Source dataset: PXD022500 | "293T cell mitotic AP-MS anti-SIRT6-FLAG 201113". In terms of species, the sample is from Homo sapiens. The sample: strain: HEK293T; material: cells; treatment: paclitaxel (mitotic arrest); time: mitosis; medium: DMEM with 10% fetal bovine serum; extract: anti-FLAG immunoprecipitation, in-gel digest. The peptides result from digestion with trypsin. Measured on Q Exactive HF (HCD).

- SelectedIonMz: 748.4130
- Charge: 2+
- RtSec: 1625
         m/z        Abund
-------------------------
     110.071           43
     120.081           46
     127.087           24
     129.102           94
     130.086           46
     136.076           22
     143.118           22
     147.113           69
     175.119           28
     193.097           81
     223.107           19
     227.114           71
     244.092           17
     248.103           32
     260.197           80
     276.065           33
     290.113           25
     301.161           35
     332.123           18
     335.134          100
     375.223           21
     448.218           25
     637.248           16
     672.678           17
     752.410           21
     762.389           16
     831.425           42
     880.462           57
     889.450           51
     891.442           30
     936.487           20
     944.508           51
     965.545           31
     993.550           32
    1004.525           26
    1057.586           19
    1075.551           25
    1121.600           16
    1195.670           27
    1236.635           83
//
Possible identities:
* [Carbamidomethyl]-SRPGPSLQIQDLK 50%
Measured neutral mass: 1494.811 Da
Interpreted peaks: 129.102 -> y1-H2O | 130.086 -> y1-NH3 | 147.113 -> y1 | 260.197 -> y2 | 301.161 -> b2 | 375.223 -> y3 | 752.410 -> b7 | 880.462 -> b8 | 993.550 -> b9 | 1121.600 -> b10 | 1195.670 -> y11 | 1236.635 -> b11